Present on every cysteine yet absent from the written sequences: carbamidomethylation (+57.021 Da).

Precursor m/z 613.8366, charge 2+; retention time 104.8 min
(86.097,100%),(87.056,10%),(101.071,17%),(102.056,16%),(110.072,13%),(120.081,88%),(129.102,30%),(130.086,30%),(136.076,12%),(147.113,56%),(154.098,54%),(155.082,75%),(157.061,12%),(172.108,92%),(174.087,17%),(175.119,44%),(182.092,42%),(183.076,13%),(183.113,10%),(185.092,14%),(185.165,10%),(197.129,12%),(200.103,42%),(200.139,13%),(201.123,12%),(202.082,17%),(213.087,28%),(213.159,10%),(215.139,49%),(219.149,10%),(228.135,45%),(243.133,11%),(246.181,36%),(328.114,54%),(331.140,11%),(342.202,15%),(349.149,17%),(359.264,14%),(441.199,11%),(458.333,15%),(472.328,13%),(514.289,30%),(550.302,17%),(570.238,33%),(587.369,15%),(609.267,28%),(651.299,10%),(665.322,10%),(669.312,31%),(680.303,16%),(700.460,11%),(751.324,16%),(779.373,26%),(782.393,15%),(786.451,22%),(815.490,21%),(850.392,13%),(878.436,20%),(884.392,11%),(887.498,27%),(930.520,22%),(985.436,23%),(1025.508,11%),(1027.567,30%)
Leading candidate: QAPDDLEVLVK
How sure: 99%
Mass error: +2.6 ppm
Share of listed intensity explained: 48%
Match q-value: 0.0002
From protein: Calponin-homology (CH) domain-containing protein (fln-1, U4PBJ9)
Protein positions: 520-530
Order not shown by the fragments: Q1-A2, L6-E7
Peak annotations:
* 86.097 = Imm-L/I
* 101.071 = a1
* 102.056 = Imm-E
* 129.102 = y1-H2O
* 130.086 = y1-NH3
* 147.113 = y1
* 172.108 = a2
* 182.092 = b2-H2O
* 183.076 = b2-NH3
* 200.103 = b2
* 246.181 = y2
* 328.114 = internal-PDD
* 342.202 = internal-LEV
* 359.264 = y3
* 441.199 = internal-PDDL
* 458.333 = y4
* 514.289 = y9²⁺
* 570.238 = internal-PDDLE
* 669.312 = internal-PDDLEV
* 700.460 = y6
* 751.324 = b7-H2O
* 815.490 = y7
* 850.392 = b8-H2O
* 930.520 = y8
* 1027.567 = y9

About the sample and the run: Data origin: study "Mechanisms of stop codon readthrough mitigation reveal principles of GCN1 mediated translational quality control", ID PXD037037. The study covers Caenorhabditis elegans and Homo sapiens. The sample was digested using trypsin. MS/MS on Q Exactive HF, fragmentation by HCD.